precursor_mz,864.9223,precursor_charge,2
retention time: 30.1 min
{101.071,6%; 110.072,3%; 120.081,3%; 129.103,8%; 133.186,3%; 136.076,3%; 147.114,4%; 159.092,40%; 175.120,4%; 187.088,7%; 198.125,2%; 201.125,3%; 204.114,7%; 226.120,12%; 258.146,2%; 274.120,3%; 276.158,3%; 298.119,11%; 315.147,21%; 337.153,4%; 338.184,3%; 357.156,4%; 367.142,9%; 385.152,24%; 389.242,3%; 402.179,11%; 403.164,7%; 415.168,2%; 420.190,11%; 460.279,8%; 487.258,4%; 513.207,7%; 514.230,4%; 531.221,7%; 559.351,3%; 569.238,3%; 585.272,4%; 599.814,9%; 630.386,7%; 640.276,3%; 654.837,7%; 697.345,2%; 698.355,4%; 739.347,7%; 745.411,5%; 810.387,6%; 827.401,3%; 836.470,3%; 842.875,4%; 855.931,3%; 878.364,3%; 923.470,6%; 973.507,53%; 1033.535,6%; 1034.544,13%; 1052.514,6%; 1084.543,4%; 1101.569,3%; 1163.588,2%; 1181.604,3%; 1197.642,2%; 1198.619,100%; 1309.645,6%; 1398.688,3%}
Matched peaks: 147.114 is y1 +K, 276.158 is y2 +E, 389.242 is y3 +L, 460.279 is y4 +A, 559.351 is y5 +V, 630.386 is y6 +A, 745.411 is y7 +D, 973.507 is y9 +PM, 487.258 is y9 2+, 1101.569 is y10 +Q, 1198.619 is y11 +P, 599.814 is y11 2+, 403.164 is b3 +ESW, 531.221 is b4 +Q, 129.103 is y1-H2O, 258.146 is y2-H2O, 1084.543 is y10-NH3, 1181.604 is y11-NH3, 1309.645 is y12-NH3, 654.837 is y12-H2O 2+, 385.152 is b3-H2O, 513.207 is b4-H2O, 198.125 is int QP-CO, 226.120 is int QP, 274.120 is int SW, 315.147 is int WQ, 402.179 is int SWQ, 415.168 is int PMDA, 569.238 is int PQPMD, 585.272 is int PMDAVA, 640.276 is int PQPMDA, 101.071 is Q immonium, 159.092 is W immonium
ID: ESWQPQPMDAVALEK
Match probability: 0.99
Calculated mass: 1727.8189 Da
Precursor mass error: +6.5 ppm
Matched intensity: 72%
Cleavages seen: 11 of 14
Measured neutral mass: 1727.830 Da
Residues the ladder does not order: E1-W3, P7-M8

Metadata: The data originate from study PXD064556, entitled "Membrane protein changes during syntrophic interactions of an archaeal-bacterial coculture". The study covers Nitratidesulfovibrio vulgaris str. Hildenborough and Methanococcus maripaludis S2. Proteolysis: trypsin. Fragmentation: HCD; instrument: Orbitrap Exploris 480.